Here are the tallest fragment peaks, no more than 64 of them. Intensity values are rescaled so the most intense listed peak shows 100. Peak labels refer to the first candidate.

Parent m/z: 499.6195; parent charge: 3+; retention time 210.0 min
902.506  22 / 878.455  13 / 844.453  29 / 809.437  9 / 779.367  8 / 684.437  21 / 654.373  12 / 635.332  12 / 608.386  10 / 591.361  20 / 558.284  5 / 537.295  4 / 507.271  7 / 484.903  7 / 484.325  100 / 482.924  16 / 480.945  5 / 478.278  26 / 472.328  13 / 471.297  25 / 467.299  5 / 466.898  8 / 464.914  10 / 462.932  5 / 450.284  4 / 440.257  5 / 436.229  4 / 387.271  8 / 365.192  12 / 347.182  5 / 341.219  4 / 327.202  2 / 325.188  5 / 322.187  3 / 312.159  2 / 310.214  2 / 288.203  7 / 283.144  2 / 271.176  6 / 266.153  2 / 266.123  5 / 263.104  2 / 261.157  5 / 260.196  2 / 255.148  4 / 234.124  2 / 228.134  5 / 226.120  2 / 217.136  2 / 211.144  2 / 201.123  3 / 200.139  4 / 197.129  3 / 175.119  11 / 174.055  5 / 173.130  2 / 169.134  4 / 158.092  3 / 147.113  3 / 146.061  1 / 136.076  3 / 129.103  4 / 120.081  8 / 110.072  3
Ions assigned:
y1 175.119
y2 288.203
y4 472.328
y7 844.453
b2 228.134
b3 341.219
y1-NH3 158.092
y2-NH3 271.176
a2 200.139
Suggested sequence: NILNVVNEEALLR
P(correct): 0.99
Competing matches: none
Modifications: none
Elemental formula: C65H113N19O21
Calculated mass: 1495.8358 Da
Backbone bonds with an ion: 6 of 12
Measured neutral mass: 1495.837 Da
Residues whose order the peaks leave open: N1-I2, N4-V6, N7-E9, A10-L11

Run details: Organisms in this study: Homo sapiens and Toxoplasma gondii RH. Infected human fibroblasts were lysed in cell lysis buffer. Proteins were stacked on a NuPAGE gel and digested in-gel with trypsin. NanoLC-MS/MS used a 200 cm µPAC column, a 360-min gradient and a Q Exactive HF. Experimental condition: strain: RH AP2XII-1 mAID / AP2XI-2 mAID; material: infected human foreskin fibroblast cells; genotype: AP2XII-1 and AP2XI-2 conditional double knockdown (auxin-inducible degron); treatment: indole-3-acetic acid (AP2 depletion); time: 48 h; medium: DMEM with 10% fetal bovine serum. Peptides were produced with trypsin as the protease. The measurements were made on Q Exactive HF.